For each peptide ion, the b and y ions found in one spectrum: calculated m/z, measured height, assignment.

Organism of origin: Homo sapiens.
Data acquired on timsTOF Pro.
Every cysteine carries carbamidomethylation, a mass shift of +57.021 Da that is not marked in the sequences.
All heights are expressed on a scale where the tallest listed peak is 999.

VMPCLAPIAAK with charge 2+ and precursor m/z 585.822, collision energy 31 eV
289.19 <601> [y3]
499.32 <999> [y5]
570.36 <785> [y6]
683.45 <724> [y7]
843.48 <214> [y8]
940.53 <418> [y9]

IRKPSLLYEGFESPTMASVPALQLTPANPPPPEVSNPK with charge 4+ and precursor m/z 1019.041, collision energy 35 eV
434.23 <726> [y8++]
482.76 <575> [y9++]
531.28 <712> [y10++]
579.34 <460> [b10++]
588.31 <992> [y11++]
672.35 <913> [y13++]
673.35 <963> [y6]
717.39 <639> [b12++]
722.88 <783> [y14++]
760.91 <453> [b13++]
770.40 <266> [y7]
867.46 <424> [y8]
925.48 <575> [b16++]
964.51 <560> [y9]
1004.51 <93> [b18++]
1054.05 <719> [b19++]
1061.56 <554> [y10]
1175.61 <144> [y11]
1246.64 <712> [y12]
1258.66 <625> [b23++]
1277.17 <999> [y25++]
1315.21 <503> [b24++]
1343.70 <647> [y13]
1365.73 <970> [b25++]
1449.78 <395> [b27++]

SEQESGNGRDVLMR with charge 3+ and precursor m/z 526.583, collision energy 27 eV
345.14 <364> [b3]
419.24 <427> [y3]
480.76 <748> [y8++]
518.31 <496> [y4]
552.78 <999> [y10++]
617.30 <666> [y11++]
633.34 <251> [y5]
681.33 <515> [y12++]
745.85 <679> [y13++]

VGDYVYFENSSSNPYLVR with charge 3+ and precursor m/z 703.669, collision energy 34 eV
272.12 <179> [b3]
274.19 <158> [y2]
324.20 <160> [y5++]
381.22 <198> [y6++]
387.27 <111> [y3]
435.19 <153> [b4]
468.25 <222> [y8++]
534.26 <262> [b5]
550.33 <151> [y4]
633.31 <164> [y11++]
647.39 <999> [y5]
697.32 <130> [b6]
706.84 <102> [y12++]
761.43 <241> [y6]
788.38 <162> [y13++]
844.39 <85> [b7]
848.46 <153> [y7]
919.44 <200> [y15++]
935.49 <113> [y8]
973.43 <155> [b8]
1022.53 <49> [y9]
1087.47 <124> [b9]
1136.57 <104> [y10]
1174.51 <68> [b10]
1261.54 <83> [b11]
1265.61 <19> [y11]
1412.68 <28> [y12]
1462.61 <147> [b13]

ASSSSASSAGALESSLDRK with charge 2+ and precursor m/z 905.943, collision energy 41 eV
303.21 <664> [y2]
578.24 <422> [b7]
618.36 <570> [y5]
705.39 <999> [y6]
834.43 <268> [y7]
947.52 <382> [y8]
1018.55 <610> [y9]
1075.57 <483> [y10]
1146.61 <456> [y11]
1233.64 <221> [y12]
1320.68 <449> [y13]
1391.71 <315> [y14]

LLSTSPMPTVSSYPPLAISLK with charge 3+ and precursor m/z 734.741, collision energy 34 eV
415.26 <496> [b4]
419.77 <693> [y8++]
460.31 <656> [y4]
502.29 <518> [b5]
599.34 <510> [b6]
730.38 <525> [b7]
736.92 <685> [y14++]
741.49 <795> [y7]
838.54 <999> [y8]
928.48 <539> [b9]
1001.60 <430> [y9]
1027.55 <372> [b10]
1088.64 <357> [y10]
1175.67 <387> [y11]
1201.61 <226> [b12]

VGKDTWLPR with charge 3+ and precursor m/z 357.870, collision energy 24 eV
272.17 <710> [y2]
385.26 <735> [y3]
400.22 <512> [b4]
449.25 <487> [b8++]
458.26 <702> [y7++]
486.77 <908> [y8++]
571.34 <710> [y4]
672.38 <999> [y5]
787.41 <239> [y6]

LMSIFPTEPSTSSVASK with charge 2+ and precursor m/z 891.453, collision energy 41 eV
245.13 <820> [b2]
305.18 <518> [y3]
332.16 <812> [b3]
404.25 <758> [y4]
445.25 <606> [b4]
491.28 <490> [y5]
578.31 <268> [y6]
592.32 <571> [b5]
679.36 <196> [y7]
689.37 <277> [b6]
790.42 <544> [b7]
863.45 <999> [y9]
919.46 <375> [b8]
992.49 <366> [y10]
1093.54 <80> [y11]
1190.59 <508> [y12]
1450.74 <446> [y14]

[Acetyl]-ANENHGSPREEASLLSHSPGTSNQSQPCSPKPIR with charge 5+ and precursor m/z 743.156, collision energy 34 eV
357.14 <438> [b3]
385.26 <453> [y3]
477.76 <384> [y8++]
567.75 <792> [b10++]
608.24 <154> [b5]
610.40 <899> [y5]
632.27 <300> [b11++]
665.26 <415> [b6]
697.44 <561> [y6]
711.31 <599> [b13++]
752.30 <461> [b7]
767.85 <999> [b14++]
824.39 <407> [b15++]
828.91 <707> [y15++]
857.47 <300> [y7]
867.91 <630> [b16++]
877.44 <592> [y16++]
920.95 <715> [y17++]
954.52 <799> [y8]
979.95 <553> [b18++]
1082.58 <446> [y9]
1647.77 <254> [b15]

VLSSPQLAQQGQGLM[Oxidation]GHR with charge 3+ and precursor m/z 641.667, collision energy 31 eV
213.16 <398> [b2]
300.19 <370> [b3]
312.18 <268> [y2]
343.67 <606> [y6++]
369.20 <407> [y3]
387.22 <314> [b4]
484.28 <749> [b5]
516.23 <476> [y4]
564.27 <402> [y10++]
599.79 <564> [y11++]
612.34 <208> [b6]
629.32 <278> [y5]
656.33 <204> [y12++]
686.34 <361> [y6]
720.36 <402> [y13++]
725.42 <407> [b7]
768.89 <999> [y14++]
796.46 <194> [b8]
812.40 <384> [y15++]
814.40 <583> [y7]
855.92 <583> [y16++]
871.42 <342> [y8]
912.46 <416> [y17++]
999.48 <430> [y9]
1127.54 <254> [y10]
1198.57 <166> [y11]

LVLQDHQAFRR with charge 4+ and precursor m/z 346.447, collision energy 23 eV
407.73 <839> [y6++]
465.24 <573> [y7++]
529.27 <999> [y8++]
549.33 <366> [y4]
814.44 <246> [y6]

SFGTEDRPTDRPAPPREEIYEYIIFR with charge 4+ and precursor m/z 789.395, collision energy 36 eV
292.13 <503> [b3]
420.73 <999> [y6++]
496.23 <503> [b9++]
502.27 <903> [y7++]
548.36 <384> [y4]
631.79 <863> [b11++]
637.25 <176> [b6]
711.42 <464> [y5]
840.46 <695> [y6]
947.00 <679> [y15++]
1106.47 <503> [b10]
1116.61 <711> [y8]
1430.67 <184> [b13]

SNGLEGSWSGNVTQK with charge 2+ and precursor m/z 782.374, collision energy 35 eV
259.10 <928> [b3]
372.19 <619> [b4]
376.22 <557> [y3]
475.29 <362> [y4]
501.23 <521> [b5]
645.28 <530> [b7]
646.35 <628> [y6]
733.38 <637> [y7]
919.46 <177> [y8]
1006.50 <999> [y9]
1063.52 <433> [y10]
1362.66 <354> [y13]